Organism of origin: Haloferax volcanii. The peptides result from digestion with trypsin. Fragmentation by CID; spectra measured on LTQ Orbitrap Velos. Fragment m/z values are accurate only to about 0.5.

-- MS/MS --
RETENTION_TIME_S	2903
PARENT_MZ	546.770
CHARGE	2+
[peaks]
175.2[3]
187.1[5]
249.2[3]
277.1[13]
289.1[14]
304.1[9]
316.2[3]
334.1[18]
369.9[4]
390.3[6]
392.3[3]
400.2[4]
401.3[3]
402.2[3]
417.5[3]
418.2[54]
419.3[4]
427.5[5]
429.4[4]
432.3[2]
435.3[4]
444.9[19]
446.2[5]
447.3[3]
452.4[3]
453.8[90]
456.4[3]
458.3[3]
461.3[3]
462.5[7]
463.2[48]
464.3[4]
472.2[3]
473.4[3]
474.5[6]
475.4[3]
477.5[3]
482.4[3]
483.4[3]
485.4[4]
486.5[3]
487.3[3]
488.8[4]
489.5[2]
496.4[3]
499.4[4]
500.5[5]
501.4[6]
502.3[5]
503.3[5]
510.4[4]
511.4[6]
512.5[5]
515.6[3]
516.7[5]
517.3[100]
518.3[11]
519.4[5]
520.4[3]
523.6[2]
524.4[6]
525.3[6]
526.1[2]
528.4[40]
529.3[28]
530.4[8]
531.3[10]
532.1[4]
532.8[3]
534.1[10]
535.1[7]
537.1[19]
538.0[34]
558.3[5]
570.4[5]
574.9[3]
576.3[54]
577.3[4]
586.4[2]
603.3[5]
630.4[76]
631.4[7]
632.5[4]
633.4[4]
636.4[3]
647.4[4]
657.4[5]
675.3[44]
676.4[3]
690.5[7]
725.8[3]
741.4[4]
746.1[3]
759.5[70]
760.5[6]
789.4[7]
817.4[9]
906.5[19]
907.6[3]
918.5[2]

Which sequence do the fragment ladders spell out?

Precursor record: m/z 546.770 | charge 2+ | neutral mass 1091.525 Da.

y-ion ladder, read starting at the C-terminus, from H2O plus a proton (19.018):
y1 175.2: +156.2 = R
y2 304.1: +128.9 = E
y3 418.2: +114.1 = N
y4 517.3: +99.1 = V
y5 630.4: +113.1 = L/I
y6 759.5: +129.1 = E
y7 906.5: +147.0 = F
Subtract the last y ion from the whole peptide (MH+): 186.0 = possibly W, or A + D, or E + G, or S + V (order not shown)

Start at 1.007 (a proton) and follow the b series from the N-terminus:
b 187.1: +186.1 = possibly W, or A + D, or E + G, or S + V (order not shown)
b 334.1: +147.0 = F
b 463.2: +129.1 = E
b 576.3: +113.1 = L/I
b 675.3: +99.0 = V
b 789.4: +114.1 = N
b 918.5: +129.1 = E
MH+ - H2O - last b ion: 156.0 = R

Combined: {186.1}FELVNER. These steps give only the mass of each gap. I and L are not distinguished.

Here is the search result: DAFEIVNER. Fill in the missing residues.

186.1 Da is DA, whose residues add up to 186.064.
Whole peptide: calculated 1091.525 Da, measured 1091.525.

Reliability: 99%
Peak annotations: 175.2 = y1 | 187.1 = b2 | 304.1 = y2 | 316.2 = b3-H2O | 334.1 = b3 | 400.2 = y3-H2O | 418.2 = y3 | 419.3 = y3 M+1 | 444.9 = y7-H2O^2 | 453.8 = y7^2 | 463.2 = b4 | 464.3 = b4 M+1 | 517.3 = y4 | 518.3 = y4 M+1 | 538.0 = precursor-H2O^2 | 558.3 = b5-H2O | 576.3 = b5 | 577.3 = b5 M+1 | 630.4 = y5 | 631.4 = y5 M+1 | 657.4 = b6-H2O | 675.3 = b6 | 676.4 = b6 M+1 | 741.4 = y6-H2O | 759.5 = y6 | 760.5 = y6 M+1 | 789.4 = b7 | 906.5 = y7 | 907.6 = y7 M+1 | 918.5 = b8